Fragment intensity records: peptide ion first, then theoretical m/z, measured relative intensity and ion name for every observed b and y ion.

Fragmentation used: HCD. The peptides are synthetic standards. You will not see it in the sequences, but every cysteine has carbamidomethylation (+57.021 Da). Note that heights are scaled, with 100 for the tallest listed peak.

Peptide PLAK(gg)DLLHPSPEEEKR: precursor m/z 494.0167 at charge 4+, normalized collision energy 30
175.119 (23.0) y1
211.144 (28.0) b2
216.632 (11.0) y3 2+
281.153 (6.0) y4 2+
282.181 (6.0) b3
303.214 (24.0) y2
324.498 (5.0) y8 3+
370.184 (18.0) y9 3+
394.201 (59.0) y6 2+
432.257 (20.0) y3
433.261 (5.0) b7 2+
437.717 (19.0) y7 2+
445.574 (10.0) y11 3+
486.243 (100.0) y8 2+
501.790 (22.0) b8 2+
524.319 (8.0) b4
554.773 (27.0) y9 2+
561.299 (30.0) y4
564.629 (9.0) y13 3+
588.308 (53.0) y14 3+
593.833 (30.0) b10 2+
611.315 (25.0) y10 2+
626.002 (23.0) y15 3+
639.346 (16.0) b5
667.857 (7.0) y11 2+
690.342 (12.0) y5
706.880 (21.0) b12 2+
725.370 (30.0) y12 2+
752.430 (15.0) b6
771.402 (10.0) b13 2+
787.394 (56.0) y6
846.439 (15.0) y13 2+
865.514 (21.0) b7
874.427 (22.0) y7
881.958 (9.0) y14 2+
971.479 (33.0) y8

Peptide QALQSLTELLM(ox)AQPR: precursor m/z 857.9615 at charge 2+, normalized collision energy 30
175.119 (4.0) y1
200.103 (34.0) b2
272.172 (56.0) y2
313.187 (65.0) b3
400.230 (23.0) y3
441.246 (15.0) b4
471.267 (25.0) y4
528.278 (9.0) b5
618.303 (34.0) y5
641.362 (6.0) b6
731.387 (42.0) y6
758.414 (5.0) y13 2+
844.471 (34.0) y7
871.452 (5.0) b8
973.514 (46.0) y8
984.536 (5.0) b9
1074.561 (100.0) y9
1187.645 (37.0) y10
1274.677 (67.0) y11
1402.736 (38.0) y12
1515.820 (12.0) y13

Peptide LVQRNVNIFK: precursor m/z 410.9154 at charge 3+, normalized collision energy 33
147.113 (82.2) y1
213.160 (18.9) b2
249.163 (2.2) b4 2+
261.158 (2.2) y4 2+
294.181 (100.0) y2
407.265 (12.2) y3
412.741 (5.6) b7 2+
445.764 (5.6) y7 2+
497.319 (6.7) b4
509.793 (60.0) y8 2+
521.308 (16.7) y4
559.327 (51.1) y9 2+
611.362 (22.2) b5
620.377 (4.4) y5
710.431 (5.6) b6
734.420 (5.6) y6
824.474 (57.8) b7

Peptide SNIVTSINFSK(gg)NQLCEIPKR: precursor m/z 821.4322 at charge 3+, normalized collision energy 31
175.119 (13.0) y1
202.082 (100.0) b2
315.166 (48.0) b3
400.267 (59.0) y3
414.235 (6.0) b4
513.351 (11.0) y4
515.282 (4.0) b5
642.393 (7.0) y5
743.893 (6.0) y11 2+
802.424 (24.0) y6
817.428 (13.0) y12 2+
874.449 (22.0) y13 2+
915.508 (17.0) y7
930.991 (9.0) y14 2+
974.507 (17.0) y15 2+
1025.031 (43.0) y16 2+
1043.567 (12.0) y8
1074.565 (31.0) y17 2+
1131.107 (5.0) y18 2+
1157.609 (21.0) y9
1399.747 (7.0) y10
1486.779 (14.0) y11
1633.848 (4.0) y12

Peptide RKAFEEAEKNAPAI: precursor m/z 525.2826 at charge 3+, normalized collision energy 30
132.102 (51.0) y1
203.139 (7.0) y2
252.158 (5.0) b4 2+
300.192 (27.0) y3
316.679 (3.0) b5 2+
356.240 (4.0) b3
371.229 (4.0) y4
381.201 (14.0) b6 2+
416.719 (11.0) b7 2+
481.241 (4.0) b8 2+
503.309 (6.0) b4
545.288 (9.0) b9 2+
602.309 (12.0) b10 2+
613.367 (7.0) y6
632.352 (14.0) b5
637.828 (70.0) b11 2+
686.354 (13.0) b12 2+
721.873 (100.0) b13 2+
742.409 (15.0) y7
761.394 (10.0) b6
813.446 (13.0) y8
832.431 (7.0) b7
942.489 (3.0) y9
961.474 (10.0) b8

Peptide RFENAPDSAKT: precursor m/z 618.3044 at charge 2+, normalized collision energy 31
248.160 (16.0) y2
319.198 (2.0) y3
406.230 (6.0) y4
433.219 (3.0) b3
459.209 (2.0) b8 2+
547.262 (7.0) b4
558.775 (1.0) b10 2+
618.309 (100.0) y6
715.352 (1.0) b6
830.379 (38.0) b7
917.411 (24.0) b8
988.448 (60.0) b9
1116.543 (1.0) b10

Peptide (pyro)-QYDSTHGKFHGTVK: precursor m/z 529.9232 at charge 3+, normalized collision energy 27
147.113 (35.0) y1
246.181 (5.0) y2
271.158 (17.0) y5 2+
275.103 (30.0) b2
344.692 (16.0) y6 2+
390.130 (27.0) b3
404.250 (25.0) y4
408.740 (3.0) y7 2+
437.251 (44.0) y8 2+
477.162 (8.0) b4
505.780 (71.0) y9 2+
541.309 (18.0) y5
556.304 (35.0) y10 2+
592.760 (31.0) b10 2+
599.820 (75.0) y11 2+
621.270 (4.0) b11 2+
657.333 (100.0) y12 2+
671.794 (28.0) b12 2+
688.378 (12.0) y6
715.268 (12.0) b6
721.328 (80.0) b13 2+
772.290 (3.0) b7
873.494 (7.0) y8
900.385 (10.0) b8
1047.453 (2.0) b9

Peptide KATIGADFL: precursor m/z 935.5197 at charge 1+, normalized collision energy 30
200.139 (18.0) b2
279.170 (16.0) y2
301.187 (24.0) b3
394.197 (4.0) y3
414.271 (54.0) b4
471.293 (20.0) b5
522.256 (9.0) y5
542.330 (44.0) b6
635.340 (22.0) y6
657.357 (100.0) b7
736.388 (8.0) y7
804.425 (39.0) b8

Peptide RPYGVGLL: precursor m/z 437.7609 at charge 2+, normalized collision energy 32
132.102 (50.0) y1
245.186 (5.0) y2
254.161 (3.0) b2
315.672 (4.0) b6 2+
372.214 (2.0) b7 2+
417.224 (2.0) b3
474.246 (12.0) b4
573.314 (12.0) b5
630.336 (100.0) b6
743.420 (44.0) b7

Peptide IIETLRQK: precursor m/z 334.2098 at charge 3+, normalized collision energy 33
147.113 (87.0) y1
323.206 (14.0) y5 2+
387.727 (8.0) y6 2+
431.272 (25.0) y3
444.269 (8.0) y7 2+
544.357 (38.0) y4
570.350 (6.0) b5
645.404 (100.0) y5
774.447 (78.0) y6

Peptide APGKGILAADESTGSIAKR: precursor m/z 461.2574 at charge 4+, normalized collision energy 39
169.097 (12.0) b2
175.119 (59.0) y1
226.119 (2.0) b3
244.171 (5.0) y4 2+
262.663 (2.0) b6 2+
287.687 (9.0) y5 2+
303.214 (17.0) y2
316.198 (20.0) y6 2+
319.205 (5.0) b7 2+
354.214 (8.0) b4
354.724 (3.0) b8 2+
366.722 (22.0) y7 2+
374.251 (61.0) y3
410.238 (28.0) y8 2+
411.235 (13.0) b5
474.759 (10.0) y9 2+
487.335 (28.0) y4
524.319 (34.0) b6
532.273 (15.0) y10 2+
567.791 (8.0) y11 2+
574.367 (31.0) y5
603.310 (4.0) y12 2+
631.389 (100.0) y6
637.403 (19.0) b7
708.440 (10.0) b8
732.436 (49.0) y7
819.468 (49.0) y8
948.511 (10.0) y9
1063.538 (9.0) y10
1134.575 (3.0) y11
1205.612 (2.0) y12

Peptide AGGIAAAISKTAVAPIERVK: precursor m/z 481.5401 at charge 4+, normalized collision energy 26
129.066 (20.0) b2
147.113 (2.0) y1
186.087 (9.0) b3
299.171 (12.0) b4
370.208 (6.0) b5
371.235 (57.0) y6 2+
402.282 (1.0) y3
406.753 (19.0) y7 2+
433.598 (1.0) y12 3+
441.246 (4.0) b6
456.287 (3.0) y8 2+
471.293 (5.0) y13 3+
491.806 (1.0) y9 2+
494.972 (8.0) y14 3+
506.793 (1.0) b12 2+
512.283 (2.0) b7
518.651 (19.0) y15 3+
531.325 (8.0) y4
542.330 (100.0) y10 2+
556.327 (2.0) b13 2+
580.024 (8.0) y17 3+
599.031 (33.0) y18 3+
606.377 (3.0) y11 2+
618.039 (40.0) y19 3+
625.367 (1.0) b8
644.409 (6.0) y5
649.893 (15.0) y12 2+
706.435 (15.0) y13 2+
741.462 (39.0) y6
741.954 (23.0) y14 2+
777.472 (18.0) y15 2+
812.499 (8.0) y7
812.991 (19.0) y16 2+
911.567 (2.0) y8
941.541 (3.0) b11
1012.579 (1.0) b12
1111.647 (2.0) b13

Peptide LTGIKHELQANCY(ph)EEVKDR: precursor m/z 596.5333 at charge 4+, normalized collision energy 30
175.119 (24.0) y1
215.139 (22.0) b2
259.158 (6.0) y4 2+
272.160 (4.0) b3
290.146 (13.0) y2
390.224 (7.0) b7 2+
418.241 (14.0) y3
446.766 (6.0) b8 2+
509.716 (6.0) y7 2+
517.309 (5.0) y4
589.731 (28.0) y8 2+
624.265 (8.0) y14 3+
646.352 (8.0) y5
646.753 (39.0) y9 2+
666.963 (18.0) y15 3+
682.271 (57.0) y10 2+
723.665 (100.0) y17 3+
757.347 (81.0) y18 3+
775.394 (18.0) y6
779.441 (8.0) b7
892.525 (5.0) b8
935.893 (16.0) y14 2+
1018.424 (6.0) y7
1178.455 (7.0) y8
1292.498 (5.0) y9